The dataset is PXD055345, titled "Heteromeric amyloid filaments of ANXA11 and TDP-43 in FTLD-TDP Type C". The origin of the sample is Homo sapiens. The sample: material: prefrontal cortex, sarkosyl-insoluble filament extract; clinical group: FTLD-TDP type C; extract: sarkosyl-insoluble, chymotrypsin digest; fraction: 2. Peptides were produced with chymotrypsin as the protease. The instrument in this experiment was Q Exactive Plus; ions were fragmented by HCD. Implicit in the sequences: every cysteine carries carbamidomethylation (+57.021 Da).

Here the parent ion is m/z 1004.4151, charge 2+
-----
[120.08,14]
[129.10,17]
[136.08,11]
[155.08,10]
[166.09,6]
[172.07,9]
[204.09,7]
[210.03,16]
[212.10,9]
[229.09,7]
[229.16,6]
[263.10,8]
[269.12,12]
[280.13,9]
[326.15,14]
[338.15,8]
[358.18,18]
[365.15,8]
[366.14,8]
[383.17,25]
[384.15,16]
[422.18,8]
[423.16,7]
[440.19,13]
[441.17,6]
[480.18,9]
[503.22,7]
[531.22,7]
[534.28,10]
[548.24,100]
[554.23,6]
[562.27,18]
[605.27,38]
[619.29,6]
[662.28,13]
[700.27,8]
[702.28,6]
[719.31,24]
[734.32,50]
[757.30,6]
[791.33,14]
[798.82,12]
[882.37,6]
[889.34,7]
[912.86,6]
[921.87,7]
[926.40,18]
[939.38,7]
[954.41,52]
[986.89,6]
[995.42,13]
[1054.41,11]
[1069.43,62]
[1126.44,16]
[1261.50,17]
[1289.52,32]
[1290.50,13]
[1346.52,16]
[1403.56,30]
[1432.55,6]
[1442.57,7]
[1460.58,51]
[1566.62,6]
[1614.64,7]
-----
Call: GSGRGFGDGYN[+0.9840]GYGGGPGGGNF
Assignment confidence: 0.99
Also possible: none
Modifications: deamidation on N11
Error: +0.7 ppm
Matched intensity: 78%
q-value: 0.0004
Assigned peaks: {"120.08": "imm F", "136.08": "imm Y", "155.08": "int(GP)", "166.09": "y_1", "172.07": "int(GN)", "212.10": "int(GGP)", "229.09": "int(GGN)", "263.10": "y_2-NH3", "269.12": "int(GGGP)", "280.13": "y_2", "358.18": "b_4", "383.17": "int(PGGGN)", "531.22": "y_6-NH3", "534.28": "a_6", "548.24": "y_6", "562.27": "b_6", "605.27": "y_7", "619.29": "b_7", "662.28": "y_8", "702.28": "b_15++", "719.31": "y_9", "734.32": "b_8", "791.33": "b_9", "798.82": "b_18-H2O++", "882.37": "y_10", "912.86": "b_21-H2O++", "921.87": "b_21++", "926.40": "a_10", "939.38": "y_11", "954.41": "b_10", "995.42": "parent-H2O++", "1054.41": "y_12", "1069.43": "b_11", "1126.44": "b_12", "1289.52": "b_13", "1346.52": "b_14", "1403.56": "b_15", "1442.57": "b_16-H2O", "1460.58": "b_16", "1614.64": "b_18"}